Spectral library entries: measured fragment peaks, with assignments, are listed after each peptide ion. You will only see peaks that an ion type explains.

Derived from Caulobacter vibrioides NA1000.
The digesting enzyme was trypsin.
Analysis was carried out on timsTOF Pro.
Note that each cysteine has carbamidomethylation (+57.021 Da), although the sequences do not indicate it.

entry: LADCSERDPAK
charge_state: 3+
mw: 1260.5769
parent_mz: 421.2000
peak_mz  rel. int. %  assignment
218.1494  9  y2
315.2012  100  y3
373.1817  9  int SER
481.7295  15  y8(2+)
530.7184  6  y9-NH3(2+)
586.3368  10  y5
715.3742  11  y6
784.3870  25  y7-H2O
802.4084  56  y7
962.4379  24  y8
1077.4651  40  y9
1148.4972  38  y10
$$$$
Probability: 0.99